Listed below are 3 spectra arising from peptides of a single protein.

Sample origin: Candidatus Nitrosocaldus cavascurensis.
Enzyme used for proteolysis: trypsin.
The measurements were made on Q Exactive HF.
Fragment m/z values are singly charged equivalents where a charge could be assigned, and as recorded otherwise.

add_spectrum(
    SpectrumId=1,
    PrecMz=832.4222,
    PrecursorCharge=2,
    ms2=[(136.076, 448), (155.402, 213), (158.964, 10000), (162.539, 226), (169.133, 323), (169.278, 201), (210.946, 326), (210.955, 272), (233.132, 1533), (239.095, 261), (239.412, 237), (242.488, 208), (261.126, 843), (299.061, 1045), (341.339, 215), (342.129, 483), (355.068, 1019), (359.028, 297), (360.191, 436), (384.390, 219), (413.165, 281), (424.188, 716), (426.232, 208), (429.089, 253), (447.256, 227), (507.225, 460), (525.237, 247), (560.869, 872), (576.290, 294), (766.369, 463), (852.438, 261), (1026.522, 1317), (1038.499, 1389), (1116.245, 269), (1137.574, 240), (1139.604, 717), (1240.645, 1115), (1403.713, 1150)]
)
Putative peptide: M[Oxidation]LYTIFIW[Trp->Kynurenin]EGKDK
Confidence in the match: 90%
Ion assignments: y(4) 447.256 | y(5) 576.290 | y(6) 766.369 | y(8) 1026.522 | y(9) 1139.604 | y(10) 1240.645 | y(11) 1403.713 | b(2) 261.126 | b(3) 424.188 | b(4) 525.237 | b(3)-CH4SO 360.191 | b(4)-H2O 507.225 | a(2) 233.132 | imm(Y) 136.076

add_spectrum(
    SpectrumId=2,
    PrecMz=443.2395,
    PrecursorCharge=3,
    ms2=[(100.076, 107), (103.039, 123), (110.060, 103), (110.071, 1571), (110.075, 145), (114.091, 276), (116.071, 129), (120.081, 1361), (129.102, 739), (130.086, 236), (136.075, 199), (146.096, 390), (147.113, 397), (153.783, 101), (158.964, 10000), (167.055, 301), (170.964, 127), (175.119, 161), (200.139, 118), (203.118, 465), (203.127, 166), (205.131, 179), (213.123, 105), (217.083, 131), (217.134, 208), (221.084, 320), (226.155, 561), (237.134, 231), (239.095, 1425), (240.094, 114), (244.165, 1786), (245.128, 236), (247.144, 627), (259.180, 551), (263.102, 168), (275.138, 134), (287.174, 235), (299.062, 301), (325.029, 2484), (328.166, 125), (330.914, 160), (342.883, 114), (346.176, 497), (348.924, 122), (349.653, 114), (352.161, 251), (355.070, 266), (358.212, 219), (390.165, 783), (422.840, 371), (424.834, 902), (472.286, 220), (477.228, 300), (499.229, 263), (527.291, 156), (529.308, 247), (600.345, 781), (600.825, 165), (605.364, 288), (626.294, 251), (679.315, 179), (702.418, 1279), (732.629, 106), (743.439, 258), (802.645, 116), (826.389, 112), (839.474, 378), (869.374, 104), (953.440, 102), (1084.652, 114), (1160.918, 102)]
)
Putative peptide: [Delta:H(2)C(2)]-TFDVHPFTIPK
Confidence in the match: 85%
Ion assignments: y(1) 147.113 | y(2) 244.165 | y(5) 605.364 | y(6) 702.418 | y(7) 839.474 | y(9) 2+ 527.291 | y(10) 2+ 600.825 | b(2) 275.138 | b(3) 390.165 | b(5) 626.294 | y(1)-H2O 129.102 | y(1)-NH3 130.086 | y(2)-H2O 226.155 | b(8)-H2O 953.440 | b(8)-H2O 2+ 477.228 | a(1) 100.076 | a(2) 247.144 | int(PFT-H2O) 328.166 | int(PFT) 346.176 | int(DVH) 352.161 | int(FDVH) 499.229 | imm(H) 110.071 | imm(F) 120.081

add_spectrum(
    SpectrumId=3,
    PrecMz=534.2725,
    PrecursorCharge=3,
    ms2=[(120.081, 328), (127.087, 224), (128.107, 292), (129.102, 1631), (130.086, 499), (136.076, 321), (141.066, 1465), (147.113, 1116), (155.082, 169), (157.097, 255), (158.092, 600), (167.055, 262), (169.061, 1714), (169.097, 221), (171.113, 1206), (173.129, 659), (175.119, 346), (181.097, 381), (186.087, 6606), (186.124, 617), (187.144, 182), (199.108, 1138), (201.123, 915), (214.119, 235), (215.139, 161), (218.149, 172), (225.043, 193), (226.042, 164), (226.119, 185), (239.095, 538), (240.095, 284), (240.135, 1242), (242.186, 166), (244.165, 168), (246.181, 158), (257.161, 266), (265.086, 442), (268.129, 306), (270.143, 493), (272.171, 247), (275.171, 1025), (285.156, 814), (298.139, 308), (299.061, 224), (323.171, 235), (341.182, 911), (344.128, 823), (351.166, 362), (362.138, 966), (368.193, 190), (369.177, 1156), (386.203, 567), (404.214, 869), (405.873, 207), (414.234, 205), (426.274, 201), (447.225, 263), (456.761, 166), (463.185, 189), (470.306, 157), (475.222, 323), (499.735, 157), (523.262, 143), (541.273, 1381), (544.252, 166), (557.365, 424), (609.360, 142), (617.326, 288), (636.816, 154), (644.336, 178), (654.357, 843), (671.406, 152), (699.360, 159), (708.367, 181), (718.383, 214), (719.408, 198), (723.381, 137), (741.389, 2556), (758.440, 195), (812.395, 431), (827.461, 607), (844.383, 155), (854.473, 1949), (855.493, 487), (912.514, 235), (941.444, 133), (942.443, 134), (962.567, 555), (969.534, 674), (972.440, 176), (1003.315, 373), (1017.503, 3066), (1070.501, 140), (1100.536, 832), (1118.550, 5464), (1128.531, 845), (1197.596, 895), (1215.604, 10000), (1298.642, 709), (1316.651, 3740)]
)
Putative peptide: ANVTPTM[Dioxidation]LSLHEGAK
Confidence in the match: 90%
Ion assignments: y(1) 147.113 | y(2) 218.149 | y(3) 275.171 | y(4) 404.214 | y(5) 541.273 | y(6) 654.357 | y(7) 741.389 | y(8) 854.473 | y(9) 1017.503 | y(10) 1118.550 | y(11) 1215.604 | y(12) 1316.651 | y(13) 2+ 708.367 | b(2) 186.087 | b(3) 285.156 | b(4) 386.203 | b(11) 1197.596 | y(1)-H2O 129.102 | y(1)-NH3 130.086 | y(2)-NH3 201.123 | y(5)-H2O 523.262 | y(7)-H2O 723.381 | y(10)-H2O 1100.536 | y(12)-H2O 1298.642 | y(13)-H2O 2+ 699.360 | b(2)-NH3 169.061 | b(3)-NH3 268.129 | b(4)-H2O 368.193 | b(4)-NH3 369.177 | a(2) 158.092 | a(3) 257.161 | int(TP-CO) 171.113 | int(TP-H2O) 181.097 | int(NV-CO) 186.124 | int(TP) 199.108 | int(NV) 214.119 | int(TM[Dioxidation]) 265.086 | int(PTM[Dioxidation]-H2O) 344.128 | int(PTM[Dioxidation]) 362.138 | int(TPTM[Dioxidation]) 463.185 | int(PTM[Dioxidation]L) 475.222

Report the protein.
A-type ATP synthase subunit I (NCAV_0070, A0A2K5ANQ4).

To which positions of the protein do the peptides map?
TFDVHPFTIPK (209-219), ANVTPTMLSLHEGAK (255-269), MLYTIFIWEGKDK (689-701).

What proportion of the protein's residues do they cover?
They cover 5% of the protein, 39 of its 724 residues.